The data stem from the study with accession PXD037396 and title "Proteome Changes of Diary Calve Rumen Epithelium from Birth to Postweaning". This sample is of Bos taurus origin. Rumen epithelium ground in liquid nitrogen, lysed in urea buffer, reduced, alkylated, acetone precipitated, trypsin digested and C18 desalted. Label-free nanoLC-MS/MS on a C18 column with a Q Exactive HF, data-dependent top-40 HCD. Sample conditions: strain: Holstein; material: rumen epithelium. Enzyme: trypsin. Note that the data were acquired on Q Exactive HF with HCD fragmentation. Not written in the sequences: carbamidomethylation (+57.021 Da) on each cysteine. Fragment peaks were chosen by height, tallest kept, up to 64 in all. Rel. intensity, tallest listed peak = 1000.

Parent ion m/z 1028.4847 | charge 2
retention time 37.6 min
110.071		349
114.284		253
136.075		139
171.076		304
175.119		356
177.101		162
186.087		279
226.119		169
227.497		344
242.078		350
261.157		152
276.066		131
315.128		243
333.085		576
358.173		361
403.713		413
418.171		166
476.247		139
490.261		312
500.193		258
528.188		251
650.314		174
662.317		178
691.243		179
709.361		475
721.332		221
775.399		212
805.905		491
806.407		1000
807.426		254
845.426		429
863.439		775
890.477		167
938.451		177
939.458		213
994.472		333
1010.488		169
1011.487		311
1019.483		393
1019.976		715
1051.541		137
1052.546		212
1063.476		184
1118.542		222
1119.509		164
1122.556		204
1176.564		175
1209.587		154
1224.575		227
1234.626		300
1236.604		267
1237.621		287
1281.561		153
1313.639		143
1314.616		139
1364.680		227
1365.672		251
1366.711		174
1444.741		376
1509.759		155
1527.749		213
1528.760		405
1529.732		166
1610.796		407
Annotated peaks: 261.16 y2 +NK, 476.25 y4 +TN, 721.33 y7 +GGM, 1063.48 y10 +QVD, 1176.56 y11 +L, 1313.64 y12 +H, 1610.80 y15 +PLS, 805.91 y15++, 276.07 b2 +DC, 333.09 b3 +G, 358.17 y3-NH3, 1019.48 precursor-H2O++, 1019.98 precursor-NH3++, 110.07 Imm-H
Rank 1: DCGIPLSHLQVDGGMTNNK, 0.99
Modified residues: only the fixed ones
Molecular formula: C84H138N26O30S2
Precursor error: +1.7 ppm
Intensity explained: 25%
Bond coverage: 9 of 18
Observed mass: 2054.955 Da